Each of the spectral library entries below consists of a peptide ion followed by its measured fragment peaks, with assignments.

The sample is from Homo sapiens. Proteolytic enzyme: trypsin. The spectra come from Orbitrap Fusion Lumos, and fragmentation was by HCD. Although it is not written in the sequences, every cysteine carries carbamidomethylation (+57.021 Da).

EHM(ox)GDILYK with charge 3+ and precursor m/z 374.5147
110.070	4	immonium H
110.077	4	?
115.049	5	?
115.055	4	?
115.864	4	?
120.080	13	?
129.054	9	?
129.101	40	y1-18
130.085	25	y1-17
136.075	36	immonium Y
141.981	5	?
143.961	5	?
146.583	5	?
147.112	72	y1
160.345	5	?
171.373	5	?
172.095	6	?
175.118	8	?
180.341	5	?
181.083	6	?
185.750	5	?
190.336	5	?
199.056	7	?
205.062	6	internal M(ox)G
227.174	7	internal IL
249.096	27	b2-18
249.158	23	?
261.045	10	?
261.591	10	?
267.107	18	b2
284.594	8	b5-18^2
285.008	15	?
286.008	25	?
287.006	36	?
288.006	51	?
289.003	12	?
293.146	7	y2-17
310.174	79	y2
318.132	15	?
320.090	12	internal M(ox)GD
341.168	7	?
350.147	7	?
356.069	73	?
357.065	76	?
358.066	100	?
359.065	40	?
366.768	6	?
367.058	6	?
396.130	18	b3-18
423.258	58	y3
453.152	29	b4-18
504.181	20	?
522.190	11	b5-64
536.341	10	y4
568.178	68	b5-18
586.189	35	b5
699.270	10	b6
1035.558	7	?
How sure: 0.99